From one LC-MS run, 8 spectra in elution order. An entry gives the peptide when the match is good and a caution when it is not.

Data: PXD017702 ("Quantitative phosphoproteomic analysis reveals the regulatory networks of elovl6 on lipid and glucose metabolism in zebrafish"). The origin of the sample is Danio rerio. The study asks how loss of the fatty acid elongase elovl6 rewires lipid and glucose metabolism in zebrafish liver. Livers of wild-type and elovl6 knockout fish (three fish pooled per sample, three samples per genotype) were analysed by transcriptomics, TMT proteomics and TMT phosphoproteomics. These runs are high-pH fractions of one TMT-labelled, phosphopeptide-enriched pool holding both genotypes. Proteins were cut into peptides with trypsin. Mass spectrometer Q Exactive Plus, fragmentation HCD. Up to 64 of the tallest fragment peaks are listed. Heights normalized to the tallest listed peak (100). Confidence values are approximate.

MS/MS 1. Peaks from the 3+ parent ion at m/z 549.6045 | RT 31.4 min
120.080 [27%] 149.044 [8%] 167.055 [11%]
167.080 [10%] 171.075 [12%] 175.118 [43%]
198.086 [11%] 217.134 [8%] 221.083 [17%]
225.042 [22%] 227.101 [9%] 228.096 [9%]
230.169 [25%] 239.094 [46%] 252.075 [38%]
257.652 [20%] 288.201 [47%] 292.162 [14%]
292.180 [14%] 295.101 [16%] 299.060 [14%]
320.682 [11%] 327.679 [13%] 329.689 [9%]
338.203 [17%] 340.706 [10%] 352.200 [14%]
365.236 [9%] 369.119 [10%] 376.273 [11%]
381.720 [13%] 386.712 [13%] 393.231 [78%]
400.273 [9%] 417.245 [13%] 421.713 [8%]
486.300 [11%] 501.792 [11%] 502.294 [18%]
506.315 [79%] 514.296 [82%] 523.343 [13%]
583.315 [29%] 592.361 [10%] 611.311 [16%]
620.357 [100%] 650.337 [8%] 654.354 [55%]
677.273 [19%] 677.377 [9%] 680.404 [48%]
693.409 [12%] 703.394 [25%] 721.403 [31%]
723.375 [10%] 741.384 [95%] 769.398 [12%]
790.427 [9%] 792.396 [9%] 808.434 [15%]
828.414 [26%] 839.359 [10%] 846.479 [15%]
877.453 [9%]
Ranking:
* (+229.16)-YLNTSSAS(+79.97)PELR 99%
Explained intensity: 59%; Bond coverage: 9 of 11; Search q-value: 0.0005; From protein: Paired amphipathic helix protein Sin3a (sin3ab, A0A8M3B4C3); Precursor neutral mass: 1645.792 Da
Fragment assignments:
120.080 [27%] [?] 149.044 [8%] [?] 167.055 [11%] [?]
167.080 [10%] [?] 171.075 [12%] [?] 175.118 [43%] [y1]
198.086 [11%] [?] 217.134 [8%] [?] 221.083 [17%] [?]
225.042 [22%] [?] 227.101 [9%] [internal PE] 228.096 [9%] [?]
230.169 [25%] [cleaved tag] 239.094 [46%] [?] 252.075 [38%] [?]
257.652 [20%] [y4^2] 288.201 [47%] [y2] 292.162 [14%] [y5-98^2]
292.180 [14%] [?] 295.101 [16%] [?] 299.060 [14%] [?]
320.682 [11%] [?] 327.679 [13%] [y6-98^2] 329.689 [9%] [?]
338.203 [17%] [?] 340.706 [10%] [?] 352.200 [14%] [?]
365.236 [9%] [a1] 369.119 [10%] [?] 376.273 [11%] [?]
381.720 [13%] [?] 386.712 [13%] [?] 393.231 [78%] [b1]
400.273 [9%] [?] 417.245 [13%] [y3] 421.713 [8%] [?]
486.300 [11%] [?] 501.792 [11%] [?] 502.294 [18%] [?]
506.315 [79%] [b2] 514.296 [82%] [y4] 523.343 [13%] [?]
583.315 [29%] [y5-98] 592.361 [10%] [a3] 611.311 [16%] [?]
620.357 [100%] [b3] 650.337 [8%] [?] 654.354 [55%] [y6-98]
677.273 [19%] [?] 677.377 [9%] [?] 680.404 [48%] [?]
693.409 [12%] [a4] 703.394 [25%] [b4-18] 721.403 [31%] [b4]
723.375 [10%] [?] 741.384 [95%] [y7-98] 769.398 [12%] [?]
790.427 [9%] [b5-18] 792.396 [9%] [?] 808.434 [15%] [b5]
828.414 [26%] [y8-98] 839.359 [10%] [y7] 846.479 [15%] [?]
877.453 [9%] [b6-18]

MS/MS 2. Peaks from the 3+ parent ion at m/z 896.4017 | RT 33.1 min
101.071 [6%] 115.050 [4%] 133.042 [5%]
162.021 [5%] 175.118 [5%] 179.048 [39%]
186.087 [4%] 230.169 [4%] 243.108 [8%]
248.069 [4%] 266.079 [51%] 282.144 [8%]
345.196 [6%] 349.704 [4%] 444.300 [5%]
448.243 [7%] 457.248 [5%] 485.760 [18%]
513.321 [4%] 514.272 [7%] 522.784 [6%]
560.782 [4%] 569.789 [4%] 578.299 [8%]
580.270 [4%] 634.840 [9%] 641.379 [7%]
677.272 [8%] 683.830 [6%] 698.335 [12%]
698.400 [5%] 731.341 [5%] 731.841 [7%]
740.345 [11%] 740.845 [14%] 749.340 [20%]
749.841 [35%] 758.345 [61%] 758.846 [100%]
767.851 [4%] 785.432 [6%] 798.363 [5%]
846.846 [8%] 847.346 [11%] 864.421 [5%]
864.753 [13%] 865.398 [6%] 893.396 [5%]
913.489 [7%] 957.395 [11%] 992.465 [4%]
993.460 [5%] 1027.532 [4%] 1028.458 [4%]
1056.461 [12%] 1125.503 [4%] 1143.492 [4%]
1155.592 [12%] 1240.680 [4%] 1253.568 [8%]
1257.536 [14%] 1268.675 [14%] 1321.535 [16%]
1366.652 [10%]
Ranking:
* (+229.16)-TLS(+79.97)QGSQGGQLPPSPSNTM(+15.99)EVSC(+57.02) 95%
Explained intensity: 36%; Bond coverage: 6 of 22; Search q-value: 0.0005; From protein: Protein NDRG2 (ndrg2, Q5PR98); Precursor neutral mass: 2686.183 Da
Fragment assignments:
101.071 [6%] [Q immonium] 115.050 [4%] [?] 133.042 [5%] [C(cam) immonium]
162.021 [5%] [?] 175.118 [5%] [?] 179.048 [39%] [y1]
186.087 [4%] [?] 230.169 [4%] [cleaved tag] 243.108 [8%] [internal QGG]
248.069 [4%] [y2-18] 266.079 [51%] [y2] 282.144 [8%] [internal PPS]
345.196 [6%] [?] 349.704 [4%] [?] 444.300 [5%] [b2]
448.243 [7%] [?] 457.248 [5%] [?] 485.760 [18%] [?]
513.321 [4%] [b3-98] 514.272 [7%] [?] 522.784 [6%] [?]
560.782 [4%] [?] 569.789 [4%] [?] 578.299 [8%] [?]
580.270 [4%] [internal PPSPSN] 634.840 [9%] [?] 641.379 [7%] [b4-98]
677.272 [8%] [?] 683.830 [6%] [?] 698.335 [12%] [?]
698.400 [5%] [b5-98] 731.341 [5%] [?] 731.841 [7%] [?]
740.345 [11%] [?] 740.845 [14%] [?] 749.340 [20%] [?]
749.841 [35%] [?] 758.345 [61%] [?] 758.846 [100%] [?]
767.851 [4%] [?] 785.432 [6%] [b6-98] 798.363 [5%] [?]
846.846 [8%] [?] 847.346 [11%] [?] 864.421 [5%] [?]
864.753 [13%] [?] 865.398 [6%] [b6-18] 893.396 [5%] [?]
913.489 [7%] [b7-98] 957.395 [11%] [?] 992.465 [4%] [?]
993.460 [5%] [b7-18] 1027.532 [4%] [b9-98] 1028.458 [4%] [?]
1056.461 [12%] [?] 1125.503 [4%] [b9] 1143.492 [4%] [?]
1155.592 [12%] [b10-98] 1240.680 [4%] [?] 1253.568 [8%] [b10]
1257.536 [14%] [y12-64] 1268.675 [14%] [b11-98] 1321.535 [16%] [y12]
1366.652 [10%] [b11]

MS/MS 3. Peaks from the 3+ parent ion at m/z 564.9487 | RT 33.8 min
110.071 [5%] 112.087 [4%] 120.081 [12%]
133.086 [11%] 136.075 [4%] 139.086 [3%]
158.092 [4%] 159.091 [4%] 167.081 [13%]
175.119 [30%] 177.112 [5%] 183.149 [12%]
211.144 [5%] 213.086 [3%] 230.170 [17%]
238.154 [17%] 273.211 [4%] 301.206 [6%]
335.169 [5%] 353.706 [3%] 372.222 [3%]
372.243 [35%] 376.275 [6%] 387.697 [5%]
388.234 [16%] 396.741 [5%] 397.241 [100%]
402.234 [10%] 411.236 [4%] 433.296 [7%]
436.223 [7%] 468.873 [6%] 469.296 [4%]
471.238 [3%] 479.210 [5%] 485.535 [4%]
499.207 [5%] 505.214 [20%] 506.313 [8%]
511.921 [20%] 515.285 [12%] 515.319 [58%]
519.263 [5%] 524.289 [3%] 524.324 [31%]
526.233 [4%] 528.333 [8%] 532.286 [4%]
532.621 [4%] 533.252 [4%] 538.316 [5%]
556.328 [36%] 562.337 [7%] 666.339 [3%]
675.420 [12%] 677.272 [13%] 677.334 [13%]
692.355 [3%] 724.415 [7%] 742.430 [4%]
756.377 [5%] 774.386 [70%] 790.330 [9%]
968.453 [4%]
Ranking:
* (+229.16)-AAPSVS(+79.97)PPGTWASR 99%
Explained intensity: 36%; Bond coverage: 9 of 13; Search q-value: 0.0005; From protein: LIM domain-containing protein 1 isoform X1 (limd1a, A0AC58HIF7); Precursor neutral mass: 1691.824 Da
Fragment assignments:
110.071 [5%] [?] 112.087 [4%] [R-17 immonium] 120.081 [12%] [?]
133.086 [11%] [?] 136.075 [4%] [?] 139.086 [3%] [?]
158.092 [4%] [y1-17] 159.091 [4%] [W immonium] 167.081 [13%] [?]
175.119 [30%] [y1] 177.112 [5%] [?] 183.149 [12%] [?]
211.144 [5%] [?] 213.086 [3%] [?] 230.170 [17%] [cleaved tag]
238.154 [17%] [?] 273.211 [4%] [a1] 301.206 [6%] [b1]
335.169 [5%] [?] 353.706 [3%] [?] 372.222 [3%] [?]
372.243 [35%] [b2] 376.275 [6%] [?] 387.697 [5%] [y7^2]
388.234 [16%] [?] 396.741 [5%] [?] 397.241 [100%] [?]
402.234 [10%] [?] 411.236 [4%] [?] 433.296 [7%] [?]
436.223 [7%] [y8^2] 468.873 [6%] [?] 469.296 [4%] [b3]
471.238 [3%] [?] 479.210 [5%] [?] 485.535 [4%] [?]
499.207 [5%] [?] 505.214 [20%] [?] 506.313 [8%] [?]
511.921 [20%] [?] 515.285 [12%] [?] 515.319 [58%] [?]
519.263 [5%] [y4] 524.289 [3%] [?] 524.324 [31%] [?]
526.233 [4%] [?] 528.333 [8%] [a4] 532.286 [4%] [precursor-98^3]
532.621 [4%] [precursor-98^3 iso1] 533.252 [4%] [?] 538.316 [5%] [b4-18]
556.328 [36%] [b4] 562.337 [7%] [?] 666.339 [3%] [?]
675.420 [12%] [?] 677.272 [13%] [?] 677.334 [13%] [y6]
692.355 [3%] [?] 724.415 [7%] [b6-98] 742.430 [4%] [?]
756.377 [5%] [y7-18] 774.386 [70%] [y7] 790.330 [9%] [?]
968.453 [4%] [?]

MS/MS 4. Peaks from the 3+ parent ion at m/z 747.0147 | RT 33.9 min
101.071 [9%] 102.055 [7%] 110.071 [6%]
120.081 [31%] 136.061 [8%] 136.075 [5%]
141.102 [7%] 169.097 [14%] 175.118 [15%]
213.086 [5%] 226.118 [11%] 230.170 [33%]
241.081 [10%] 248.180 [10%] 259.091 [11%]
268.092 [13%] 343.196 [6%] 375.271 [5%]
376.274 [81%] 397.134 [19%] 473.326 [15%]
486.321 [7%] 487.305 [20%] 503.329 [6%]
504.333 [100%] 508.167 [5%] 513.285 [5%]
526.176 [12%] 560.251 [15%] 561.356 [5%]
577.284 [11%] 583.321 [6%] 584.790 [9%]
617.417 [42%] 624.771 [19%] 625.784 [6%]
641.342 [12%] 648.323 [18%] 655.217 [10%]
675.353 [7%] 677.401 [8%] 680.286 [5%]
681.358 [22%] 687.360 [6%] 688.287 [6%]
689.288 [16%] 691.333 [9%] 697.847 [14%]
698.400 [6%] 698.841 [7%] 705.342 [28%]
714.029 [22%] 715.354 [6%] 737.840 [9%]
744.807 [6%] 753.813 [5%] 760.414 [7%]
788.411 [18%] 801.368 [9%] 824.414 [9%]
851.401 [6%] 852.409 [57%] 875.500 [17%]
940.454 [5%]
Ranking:
* (+229.16)-M(+15.99)EAAGFTS(+79.97)DEEEIQK(+229.16) 85%
* (+229.16)-M(+15.99)EAAGFT(+79.97)SDEEEIQK(+229.16) 10%
Explained intensity: 56%; Bond coverage: 8 of 14; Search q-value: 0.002; From protein: Protein canopy homolog 3 (cnpy3, A3KNS2); Precursor neutral mass: 2238.022 Da
Fragment assignments for the leading candidate:
101.071 [9%] [Q immonium] 102.055 [7%] [E immonium] 110.071 [6%] [?]
120.081 [31%] [F immonium] 136.061 [8%] [?] 136.075 [5%] [?]
141.102 [7%] [?] 169.097 [14%] [?] 175.118 [15%] [?]
213.086 [5%] [?] 226.118 [11%] [?] 230.170 [33%] [cleaved tag]
241.081 [10%] [internal EE-18] 248.180 [10%] [?] 259.091 [11%] [internal EE]
268.092 [13%] [?] 343.196 [6%] [?] 375.271 [5%] [?]
376.274 [81%] [y1] 397.134 [19%] [?] 473.326 [15%] [?]
486.321 [7%] [y2-18] 487.305 [20%] [y2-17] 503.329 [6%] [?]
504.333 [100%] [y2] 508.167 [5%] [?] 513.285 [5%] [b3-64]
526.176 [12%] [?] 560.251 [15%] [?] 561.356 [5%] [?]
577.284 [11%] [b3] 583.321 [6%] [?] 584.790 [9%] [?]
617.417 [42%] [y3] 624.771 [19%] [?] 625.784 [6%] [?]
641.342 [12%] [b5-64] 648.323 [18%] [b4] 655.217 [10%] [?]
675.353 [7%] [?] 677.401 [8%] [?] 680.286 [5%] [?]
681.358 [22%] [?] 687.360 [6%] [?] 688.287 [6%] [?]
689.288 [16%] [?] 691.333 [9%] [?] 697.847 [14%] [?]
698.400 [6%] [?] 698.841 [7%] [?] 705.342 [28%] [b5]
714.029 [22%] [?] 715.354 [6%] [?] 737.840 [9%] [?]
744.807 [6%] [?] 753.813 [5%] [?] 760.414 [7%] [?]
788.411 [18%] [b6-64] 801.368 [9%] [?] 824.414 [9%] [a6]
851.401 [6%] [?] 852.409 [57%] [b6] 875.500 [17%] [y5]
940.454 [5%] [?]

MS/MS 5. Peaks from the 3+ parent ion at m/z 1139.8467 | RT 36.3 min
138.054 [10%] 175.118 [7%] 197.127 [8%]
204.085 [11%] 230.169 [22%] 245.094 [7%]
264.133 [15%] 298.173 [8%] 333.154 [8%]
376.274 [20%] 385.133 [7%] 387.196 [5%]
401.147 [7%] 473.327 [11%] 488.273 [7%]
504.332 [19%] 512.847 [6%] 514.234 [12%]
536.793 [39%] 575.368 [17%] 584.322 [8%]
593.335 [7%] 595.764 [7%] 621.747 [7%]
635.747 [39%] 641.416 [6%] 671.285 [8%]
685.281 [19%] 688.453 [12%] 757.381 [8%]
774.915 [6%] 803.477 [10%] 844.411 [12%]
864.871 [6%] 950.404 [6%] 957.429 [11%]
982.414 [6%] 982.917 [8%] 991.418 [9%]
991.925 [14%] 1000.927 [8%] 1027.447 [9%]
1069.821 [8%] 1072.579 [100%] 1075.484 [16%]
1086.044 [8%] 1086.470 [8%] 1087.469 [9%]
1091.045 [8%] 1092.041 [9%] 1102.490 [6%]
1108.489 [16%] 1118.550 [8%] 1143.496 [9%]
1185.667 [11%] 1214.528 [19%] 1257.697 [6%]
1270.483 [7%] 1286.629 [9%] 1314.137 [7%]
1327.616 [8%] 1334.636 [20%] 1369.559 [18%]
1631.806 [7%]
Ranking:
* (+229.16)-M(+15.99)VGDEEDEGALS(+79.97)DSEGNTALPGDDLAQK(+229.16) 40%
* (+229.16)-M(+15.99)VGDEEDEGALSDS(+79.97)EGNTALPGDDLAQK(+229.16) 35%
* (+229.16)-M(+15.99)VGDEEDEGALSDSEGNT(+79.97)ALPGDDLAQK(+229.16) 10%
From protein: Protein phosphatase 1, regulatory (inhibitor) subunit 2 (ppp1r2, Q6P0J0); Precursor neutral mass: 3416.518 Da
Fragment assignments for the leading candidate:
138.054 [10%] [?] 175.118 [7%] [?] 197.127 [8%] [?]
204.085 [11%] [?] 230.169 [22%] [cleaved tag] 245.094 [7%] [?]
264.133 [15%] [?] 298.173 [8%] [?] 333.154 [8%] [?]
376.274 [20%] [y1] 385.133 [7%] [internal PGDD] 387.196 [5%] [?]
401.147 [7%] [?] 473.327 [11%] [?] 488.273 [7%] [?]
504.332 [19%] [y2] 512.847 [6%] [?] 514.234 [12%] [?]
536.793 [39%] [y8^2] 575.368 [17%] [y3] 584.322 [8%] [b4-64]
593.335 [7%] [y9^2] 595.764 [7%] [?] 621.747 [7%] [?]
635.747 [39%] [?] 641.416 [6%] [?] 671.285 [8%] [?]
685.281 [19%] [?] 688.453 [12%] [y4] 757.381 [8%] [?]
774.915 [6%] [?] 803.477 [10%] [y5] 844.411 [12%] [?]
864.871 [6%] [?] 950.404 [6%] [?] 957.429 [11%] [b7-64]
982.414 [6%] [?] 982.917 [8%] [?] 991.418 [9%] [?]
991.925 [14%] [?] 1000.927 [8%] [?] 1027.447 [9%] [?]
1069.821 [8%] [?] 1072.579 [100%] [y8] 1075.484 [16%] [?]
1086.044 [8%] [?] 1086.470 [8%] [b8-64] 1087.469 [9%] [b8-64 iso1]
1091.045 [8%] [?] 1092.041 [9%] [?] 1102.490 [6%] [?]
1108.489 [16%] [?] 1118.550 [8%] [?] 1143.496 [9%] [b9-64]
1185.667 [11%] [y9] 1214.528 [19%] [b10-64] 1257.697 [6%] [?]
1270.483 [7%] [?] 1286.629 [9%] [?] 1314.137 [7%] [?]
1327.616 [8%] [b11-64] 1334.636 [20%] [?] 1369.559 [18%] [?]
1631.806 [7%] [?]

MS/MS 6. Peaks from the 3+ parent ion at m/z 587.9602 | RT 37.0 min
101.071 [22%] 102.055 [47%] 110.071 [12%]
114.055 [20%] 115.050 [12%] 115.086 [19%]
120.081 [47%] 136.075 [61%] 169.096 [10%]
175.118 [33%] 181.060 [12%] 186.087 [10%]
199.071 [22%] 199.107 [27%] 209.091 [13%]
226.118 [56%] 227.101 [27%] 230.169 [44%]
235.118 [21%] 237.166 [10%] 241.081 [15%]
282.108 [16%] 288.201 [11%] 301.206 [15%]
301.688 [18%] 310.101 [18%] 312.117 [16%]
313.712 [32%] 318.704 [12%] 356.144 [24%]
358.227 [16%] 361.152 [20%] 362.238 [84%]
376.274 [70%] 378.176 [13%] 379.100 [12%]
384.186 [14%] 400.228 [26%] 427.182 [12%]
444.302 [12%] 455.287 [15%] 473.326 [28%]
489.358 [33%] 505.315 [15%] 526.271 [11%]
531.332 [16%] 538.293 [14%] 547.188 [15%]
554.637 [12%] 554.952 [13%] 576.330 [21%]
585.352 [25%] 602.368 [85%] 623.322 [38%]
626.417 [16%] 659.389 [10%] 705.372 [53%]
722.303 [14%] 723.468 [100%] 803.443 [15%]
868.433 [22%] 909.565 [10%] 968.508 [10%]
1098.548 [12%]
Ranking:
* (+42.01)-AES(+79.97)ESNISVPHLK(+229.16) 75%
* (+42.01)-AESES(+79.97)NISVPHLK(+229.16) 20%
From protein: 1,4-alpha-glucan branching enzyme (gbe1b, A0AB32T5K7); Precursor neutral mass: 1760.859 Da
Fragment assignments for the leading candidate:
101.071 [22%] [?] 102.055 [47%] [E immonium] 110.071 [12%] [H immonium]
114.055 [20%] [b1] 115.050 [12%] [?] 115.086 [19%] [?]
120.081 [47%] [?] 136.075 [61%] [?] 169.096 [10%] [?]
175.118 [33%] [?] 181.060 [12%] [?] 186.087 [10%] [?]
199.071 [22%] [?] 199.107 [27%] [?] 209.091 [13%] [?]
226.118 [56%] [?] 227.101 [27%] [?] 230.169 [44%] [cleaved tag]
235.118 [21%] [?] 237.166 [10%] [?] 241.081 [15%] [?]
282.108 [16%] [?] 288.201 [11%] [?] 301.206 [15%] [?]
301.688 [18%] [?] 310.101 [18%] [?] 312.117 [16%] [b3-98]
313.712 [32%] [y3^2] 318.704 [12%] [?] 356.144 [24%] [?]
358.227 [16%] [?] 361.152 [20%] [?] 362.238 [84%] [y4^2]
376.274 [70%] [y1] 378.176 [13%] [?] 379.100 [12%] [?]
384.186 [14%] [?] 400.228 [26%] [?] 427.182 [12%] [?]
444.302 [12%] [?] 455.287 [15%] [y6^2] 473.326 [28%] [?]
489.358 [33%] [y2] 505.315 [15%] [?] 526.271 [11%] [?]
531.332 [16%] [?] 538.293 [14%] [?] 547.188 [15%] [?]
554.637 [12%] [?] 554.952 [13%] [?] 576.330 [21%] [?]
585.352 [25%] [?] 602.368 [85%] [?] 623.322 [38%] [?]
626.417 [16%] [y3] 659.389 [10%] [?] 705.372 [53%] [?]
722.303 [14%] [?] 723.468 [100%] [y4] 803.443 [15%] [?]
868.433 [22%] [?] 909.565 [10%] [y6] 968.508 [10%] [?]
1098.548 [12%] [?]

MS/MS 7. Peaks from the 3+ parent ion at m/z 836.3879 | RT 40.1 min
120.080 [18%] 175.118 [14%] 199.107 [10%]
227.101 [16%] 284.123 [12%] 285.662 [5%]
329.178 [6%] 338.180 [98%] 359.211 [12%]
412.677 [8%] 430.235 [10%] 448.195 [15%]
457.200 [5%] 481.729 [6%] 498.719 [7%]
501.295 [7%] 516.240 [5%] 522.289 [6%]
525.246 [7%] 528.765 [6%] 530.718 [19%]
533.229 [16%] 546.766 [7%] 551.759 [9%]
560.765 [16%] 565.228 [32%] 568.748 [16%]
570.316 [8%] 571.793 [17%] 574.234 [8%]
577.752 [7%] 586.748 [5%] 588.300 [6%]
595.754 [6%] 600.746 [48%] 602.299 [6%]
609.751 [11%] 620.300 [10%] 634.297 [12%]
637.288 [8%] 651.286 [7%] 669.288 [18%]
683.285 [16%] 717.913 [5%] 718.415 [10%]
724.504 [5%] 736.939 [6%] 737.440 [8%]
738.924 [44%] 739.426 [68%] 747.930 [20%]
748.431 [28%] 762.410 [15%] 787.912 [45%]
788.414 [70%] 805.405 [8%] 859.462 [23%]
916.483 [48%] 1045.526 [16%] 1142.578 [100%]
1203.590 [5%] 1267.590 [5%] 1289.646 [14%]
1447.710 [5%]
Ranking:
* (+229.16)-RDS(+79.97)SSAM(+15.99)SAFPEGPPVLDYR 90%
* (+229.16)-RDSS(+79.97)SAM(+15.99)SAFPEGPPVLDYR 10%
Explained intensity: 59%; Bond coverage: 12 of 19; From protein: ATP-binding cassette sub-family C member 5 (abcc12, F8W557); Precursor neutral mass: 2506.142 Da
Fragment assignments for the leading candidate:
120.080 [18%] [F immonium] 175.118 [14%] [y1] 199.107 [10%] [internal PE-28]
227.101 [16%] [internal PE] 284.123 [12%] [internal PEG] 285.662 [5%] [b3-98^2]
329.178 [6%] [b4-98^2] 338.180 [98%] [y2] 359.211 [12%] [?]
412.677 [8%] [b5-18^2] 430.235 [10%] [y7^2] 448.195 [15%] [b6-18^2]
457.200 [5%] [b6^2] 481.729 [6%] [b7-98^2] 498.719 [7%] [?]
501.295 [7%] [b2] 516.240 [5%] [?] 522.289 [6%] [internal PPVLD]
525.246 [7%] [b8-98^2] 528.765 [6%] [?] 530.718 [19%] [b7^2]
533.229 [16%] [?] 546.766 [7%] [?] 551.759 [9%] [?]
560.765 [16%] [b9-98^2] 565.228 [32%] [b8-18^2] 568.748 [16%] [?]
570.316 [8%] [b3-98] 571.793 [17%] [y10^2] 574.234 [8%] [b8^2]
577.752 [7%] [?] 586.748 [5%] [?] 588.300 [6%] [internal PVLDY]
595.754 [6%] [?] 600.746 [48%] [b9-18^2] 602.299 [6%] [?]
609.751 [11%] [b9^2] 620.300 [10%] [?] 634.297 [12%] [b10-98^2]
637.288 [8%] [?] 651.286 [7%] [?] 669.288 [18%] [?]
683.285 [16%] [b10^2] 717.913 [5%] [?] 718.415 [10%] [?]
724.504 [5%] [?] 736.939 [6%] [?] 737.440 [8%] [?]
738.924 [44%] [?] 739.426 [68%] [?] 747.930 [20%] [?]
748.431 [28%] [?] 762.410 [15%] [y6] 787.912 [45%] [?]
788.414 [70%] [?] 805.405 [8%] [?] 859.462 [23%] [y7]
916.483 [48%] [y8] 1045.526 [16%] [y9] 1142.578 [100%] [y10]
1203.590 [5%] [?] 1267.590 [5%] [b10-98] 1289.646 [14%] [y11]
1447.710 [5%] [y13]

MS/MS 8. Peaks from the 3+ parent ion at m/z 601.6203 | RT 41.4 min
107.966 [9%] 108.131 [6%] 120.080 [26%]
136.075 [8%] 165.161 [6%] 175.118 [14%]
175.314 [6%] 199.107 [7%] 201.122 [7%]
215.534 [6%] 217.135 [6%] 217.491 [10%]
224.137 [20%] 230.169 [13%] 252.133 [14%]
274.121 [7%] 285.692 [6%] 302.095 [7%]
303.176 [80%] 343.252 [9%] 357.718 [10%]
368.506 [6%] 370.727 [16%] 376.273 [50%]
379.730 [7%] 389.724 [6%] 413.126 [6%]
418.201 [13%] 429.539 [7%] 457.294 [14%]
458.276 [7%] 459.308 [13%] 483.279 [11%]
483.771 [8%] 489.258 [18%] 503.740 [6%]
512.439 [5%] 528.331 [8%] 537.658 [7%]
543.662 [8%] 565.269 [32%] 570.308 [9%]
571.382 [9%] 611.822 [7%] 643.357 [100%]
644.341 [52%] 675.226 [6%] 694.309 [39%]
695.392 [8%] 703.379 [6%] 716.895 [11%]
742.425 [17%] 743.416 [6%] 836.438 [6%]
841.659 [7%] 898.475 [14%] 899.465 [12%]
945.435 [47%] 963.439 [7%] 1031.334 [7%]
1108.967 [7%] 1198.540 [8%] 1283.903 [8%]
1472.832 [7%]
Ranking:
* (+229.16)-INADVSS(+79.97)LEFDQR 65%
* (+229.16)-INADVS(+79.97)SLEFDQR 35%
From protein: Asialoglycoprotein receptor 1 (asgr1a, F8W3Q0); Precursor neutral mass: 1801.839 Da
Fragment assignments for the leading candidate:
107.966 [9%] [?] 108.131 [6%] [?] 120.080 [26%] [F immonium]
136.075 [8%] [?] 165.161 [6%] [?] 175.118 [14%] [y1]
175.314 [6%] [?] 199.107 [7%] [?] 201.122 [7%] [?]
215.534 [6%] [?] 217.135 [6%] [?] 217.491 [10%] [?]
224.137 [20%] [?] 230.169 [13%] [cleaved tag] 252.133 [14%] [?]
274.121 [7%] [?] 285.692 [6%] [?] 302.095 [7%] [?]
303.176 [80%] [y2] 343.252 [9%] [b1] 357.718 [10%] [?]
368.506 [6%] [?] 370.727 [16%] [?] 376.273 [50%] [?]
379.730 [7%] [?] 389.724 [6%] [?] 413.126 [6%] [?]
418.201 [13%] [y3] 429.539 [7%] [?] 457.294 [14%] [b2]
458.276 [7%] [?] 459.308 [13%] [?] 483.279 [11%] [?]
483.771 [8%] [?] 489.258 [18%] [?] 503.740 [6%] [?]
512.439 [5%] [?] 528.331 [8%] [b3] 537.658 [7%] [?]
543.662 [8%] [?] 565.269 [32%] [y4] 570.308 [9%] [?]
571.382 [9%] [?] 611.822 [7%] [?] 643.357 [100%] [b4]
644.341 [52%] [?] 675.226 [6%] [?] 694.309 [39%] [y5]
695.392 [8%] [?] 703.379 [6%] [?] 716.895 [11%] [?]
742.425 [17%] [b5] 743.416 [6%] [?] 836.438 [6%] [?]
841.659 [7%] [?] 898.475 [14%] [b7-98] 899.465 [12%] [?]
945.435 [47%] [?] 963.439 [7%] [y8-98] 1031.334 [7%] [?]
1108.967 [7%] [?] 1198.540 [8%] [?] 1283.903 [8%] [?]
1472.832 [7%] [?]